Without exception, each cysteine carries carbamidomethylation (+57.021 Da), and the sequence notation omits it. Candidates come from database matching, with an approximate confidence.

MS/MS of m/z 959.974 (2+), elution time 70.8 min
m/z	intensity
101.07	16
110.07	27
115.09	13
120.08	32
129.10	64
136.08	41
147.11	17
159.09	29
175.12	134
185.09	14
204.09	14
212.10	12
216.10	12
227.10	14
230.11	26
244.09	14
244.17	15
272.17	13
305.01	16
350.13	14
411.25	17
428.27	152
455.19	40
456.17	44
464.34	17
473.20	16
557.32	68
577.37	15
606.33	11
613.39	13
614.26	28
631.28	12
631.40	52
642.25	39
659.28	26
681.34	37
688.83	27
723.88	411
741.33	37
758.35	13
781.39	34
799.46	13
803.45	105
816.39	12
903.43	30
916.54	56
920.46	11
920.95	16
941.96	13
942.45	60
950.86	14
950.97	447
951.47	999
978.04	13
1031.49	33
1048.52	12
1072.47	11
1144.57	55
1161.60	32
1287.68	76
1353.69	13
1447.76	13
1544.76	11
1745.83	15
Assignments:
175.12: y1 +R
428.27: y3 +PR
557.32: y4 +E
920.46: y7 +SFE
1048.52: y8 +Q
1161.60: y9 +L
723.88: y11^2+ +WV
781.39: y12^2+ +D
230.11: b2 +QT
473.20: b4 +QD
659.28: b5 +W
758.35: b6 +V
411.25: y3-NH3
816.39: y6-NH3
903.43: y7-NH3
1031.49: y8-NH3
1144.57: y9-NH3
1544.76: y12-NH3
212.10: b2-H2O
455.19: b4-H2O
456.17: b4-NH3
642.25: b5-NH3
741.33: b6-NH3
101.07: a1
631.28: a5
950.97: precursor-H2O^2+
951.47: precursor-NH3^2+
216.10: int(QS)
227.10: int(EP)
244.09: int(QD)
120.08: Imm-F
159.09: Imm-W
Interpretation: QTQDWVLQSFEEPRR (0.99)
Calculated monoisotopic mass: 1917.9333 Da
Explained intensity: 77%
Bond coverage: 10 of 14
Protein match: Cingulin (CGN, Q9P2M7)
Residues: 268-282
Protein's organism: Homo sapiens
Measured neutral mass: 1917.933 Da
Residues whose order the peaks leave open: Q1-T2, S9-E11, P13-R14

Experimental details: In terms of species, the sample is from Homo sapiens. The sample: material: kidney tissue; method: LC-MS/MS, Q Exactive HF. The protein sample was treated with trypsin for digestion. Fragmentation type: HCD.